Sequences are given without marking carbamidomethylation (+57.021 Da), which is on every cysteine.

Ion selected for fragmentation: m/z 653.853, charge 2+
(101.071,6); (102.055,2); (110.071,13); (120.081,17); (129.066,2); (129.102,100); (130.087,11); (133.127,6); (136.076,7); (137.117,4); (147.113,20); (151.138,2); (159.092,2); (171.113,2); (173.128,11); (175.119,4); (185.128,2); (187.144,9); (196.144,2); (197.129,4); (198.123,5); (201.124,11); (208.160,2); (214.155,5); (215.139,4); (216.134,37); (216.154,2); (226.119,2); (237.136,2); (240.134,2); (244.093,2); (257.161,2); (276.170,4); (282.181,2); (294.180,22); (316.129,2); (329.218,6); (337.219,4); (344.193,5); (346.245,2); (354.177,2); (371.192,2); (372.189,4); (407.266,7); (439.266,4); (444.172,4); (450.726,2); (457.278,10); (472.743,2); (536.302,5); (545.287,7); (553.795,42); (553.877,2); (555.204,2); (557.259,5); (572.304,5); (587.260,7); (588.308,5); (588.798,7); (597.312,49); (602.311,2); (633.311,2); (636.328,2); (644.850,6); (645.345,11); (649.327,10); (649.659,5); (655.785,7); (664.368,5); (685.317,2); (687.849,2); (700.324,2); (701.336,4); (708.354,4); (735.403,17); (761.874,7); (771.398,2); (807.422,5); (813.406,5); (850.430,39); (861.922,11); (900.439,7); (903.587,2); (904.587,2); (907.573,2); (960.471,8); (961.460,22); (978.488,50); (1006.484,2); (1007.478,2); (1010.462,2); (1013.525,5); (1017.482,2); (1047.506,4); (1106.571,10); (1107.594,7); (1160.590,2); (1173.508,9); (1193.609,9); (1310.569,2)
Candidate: ISKQDAQELFK
Posterior probability: 0.99
Modified residues: none | Elemental formula: C58H95N15O19 | Monoisotopic mass: 1305.6929 Da | Protein's organism: Homo sapiens | Order taken from the database: none
What each peak is: {"101.071": "Q immonium", "102.055": "E immonium", "120.081": "F immonium", "129.102": "y1-H2O", "130.087": "y1-NH3", "147.113": "y1", "173.128": "a2", "198.123": "int SK-H2O", "201.124": "b2", "216.134": "int SK", "244.093": "int QD", "257.161": "int KQ", "276.170": "y2-H2O", "294.180": "y2", "329.218": "b3", "344.193": "int SKQ", "371.192": "int QEL", "372.189": "int KQD", "407.266": "y3", "439.266": "b4-H2O", "444.172": "int DAQE", "450.726": "b8^2", "457.278": "b4", "536.302": "y4", "545.287": "y9-NH3^2", "553.795": "y9^2", "572.304": "b5", "588.308": "y10-H2O^2", "588.798": "y10-NH3^2", "597.312": "y10^2", "644.850": "parent-H2O^2", "645.345": "parent-NH3^2", "664.368": "y5", "735.403": "y6", "771.398": "b7", "850.430": "y7", "900.439": "b8", "960.471": "y8-H2O", "961.460": "y8-NH3", "978.488": "y8", "1013.525": "b9", "1160.590": "b10", "1193.609": "y10"}

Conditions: Material from Homo sapiens was analysed. enzyme=trypsin. Peptide fragmentation: HCD.